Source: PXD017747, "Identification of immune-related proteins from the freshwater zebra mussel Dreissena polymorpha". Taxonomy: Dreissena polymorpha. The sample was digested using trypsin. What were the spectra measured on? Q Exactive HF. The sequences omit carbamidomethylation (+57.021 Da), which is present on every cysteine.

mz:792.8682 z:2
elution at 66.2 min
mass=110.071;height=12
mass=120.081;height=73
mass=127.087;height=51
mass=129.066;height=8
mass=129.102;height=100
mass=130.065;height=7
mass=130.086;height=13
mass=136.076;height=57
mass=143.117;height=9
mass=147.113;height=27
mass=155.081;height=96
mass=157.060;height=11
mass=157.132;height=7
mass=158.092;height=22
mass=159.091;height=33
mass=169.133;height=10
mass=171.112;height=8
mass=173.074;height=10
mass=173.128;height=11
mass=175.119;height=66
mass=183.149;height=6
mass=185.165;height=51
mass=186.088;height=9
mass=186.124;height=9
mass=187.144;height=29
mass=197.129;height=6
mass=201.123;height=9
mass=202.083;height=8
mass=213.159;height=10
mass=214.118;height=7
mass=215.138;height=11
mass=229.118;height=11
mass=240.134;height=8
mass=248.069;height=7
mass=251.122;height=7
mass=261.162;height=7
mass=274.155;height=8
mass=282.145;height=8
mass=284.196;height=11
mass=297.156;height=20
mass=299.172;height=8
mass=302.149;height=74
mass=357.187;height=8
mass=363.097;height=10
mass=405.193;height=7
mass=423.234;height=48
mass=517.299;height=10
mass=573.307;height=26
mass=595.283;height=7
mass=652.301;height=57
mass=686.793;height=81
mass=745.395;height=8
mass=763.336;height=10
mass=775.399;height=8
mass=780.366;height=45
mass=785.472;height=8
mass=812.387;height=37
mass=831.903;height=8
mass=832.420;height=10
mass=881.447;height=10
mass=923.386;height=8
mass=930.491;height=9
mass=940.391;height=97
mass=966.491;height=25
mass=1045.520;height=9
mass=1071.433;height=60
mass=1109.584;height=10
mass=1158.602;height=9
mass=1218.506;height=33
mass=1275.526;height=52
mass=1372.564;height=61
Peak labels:
Imm-F 120.081
int. PG-CO 127.087
int. PG 155.081
y1-NH3 158.092
y1 175.119
a2 185.165
int. QG 186.088
b2 213.159
int. PGF 302.149
y3 423.234
y5 595.283
y6 652.301
y12++ 686.793
y7-NH3 763.336
y7 780.366
y8 940.391
y9 1071.433
y10 1218.506
y11 1275.526
y12 1372.564
Proposed peptides: {"VIPGFMCQGGDFTR": "99%"}
Modifications: only the fixed ones
Formula: C69H105N19O20S2
Explained intensity: 58%
Order not shown by the fragments: V1-I2, G10-D11, F12-T13